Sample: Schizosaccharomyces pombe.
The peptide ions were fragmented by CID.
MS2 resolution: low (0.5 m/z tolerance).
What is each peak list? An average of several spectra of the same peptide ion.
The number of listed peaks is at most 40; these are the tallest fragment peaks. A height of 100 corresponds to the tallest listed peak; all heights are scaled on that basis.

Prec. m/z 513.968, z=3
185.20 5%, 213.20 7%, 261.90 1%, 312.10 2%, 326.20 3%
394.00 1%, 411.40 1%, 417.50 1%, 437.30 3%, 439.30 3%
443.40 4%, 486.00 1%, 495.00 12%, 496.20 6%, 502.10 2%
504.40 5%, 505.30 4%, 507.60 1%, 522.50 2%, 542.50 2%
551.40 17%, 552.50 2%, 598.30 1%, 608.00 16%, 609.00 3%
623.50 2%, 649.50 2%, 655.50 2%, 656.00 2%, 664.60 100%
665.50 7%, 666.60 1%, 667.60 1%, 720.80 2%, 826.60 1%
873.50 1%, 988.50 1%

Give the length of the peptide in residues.
Peptide length = 13 residues.

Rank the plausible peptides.
VILLIDSYTPHLR
Match confidence: 99%

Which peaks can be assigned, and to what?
{"522.50": "y4", "437.30": "y7²⁺", "495.00": "y8²⁺", "551.40": "y9²⁺", "608.00": "y10²⁺", "664.60": "y11²⁺", "443.40": "y11³⁺", "213.20": "b2", "326.20": "b3", "439.30": "b4", "504.40": "y4-H2O", "542.50": "y9-H2O²⁺", "655.50": "y11-H2O²⁺", "185.20": "a2"}